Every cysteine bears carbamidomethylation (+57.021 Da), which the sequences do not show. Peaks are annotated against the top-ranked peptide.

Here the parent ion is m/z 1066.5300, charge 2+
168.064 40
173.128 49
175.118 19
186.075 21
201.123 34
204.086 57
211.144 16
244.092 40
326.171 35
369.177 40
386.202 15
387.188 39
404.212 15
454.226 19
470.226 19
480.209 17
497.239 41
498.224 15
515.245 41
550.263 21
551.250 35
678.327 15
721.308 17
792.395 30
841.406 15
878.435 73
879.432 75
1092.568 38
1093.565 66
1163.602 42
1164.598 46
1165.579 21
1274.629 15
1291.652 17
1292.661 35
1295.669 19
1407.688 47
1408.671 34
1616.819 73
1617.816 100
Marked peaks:
ion	m/z
y15	1617.816
y8+i	879.432
y8	878.435
y13	1407.688
y11+i	1164.598
y11	1163.602
b5	515.245
b5-H2O	497.239
b4-H2O	369.177
b4	387.188
y10	1092.568
y12	1292.661
internal PLD	326.171
y5	550.263
internal DQPL	454.226
y12-H2O	1274.629
y6	678.327
b5-NH3	498.224
Proposed peptide: LGTDQPLDQ(deam)ATISLQMGTNK [45%]; or LGTDQPLDQATISLQMGTN(deam)K [30%]; or LGTDQPLDQATISLQ(deam)MGTNK [10%]
The doubt is over which residue is modified.
Precursor neutral mass: 2131.045 Da

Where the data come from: organism=Homo sapiens. Cleavage enzyme: trypsin. Fragmented using HCD.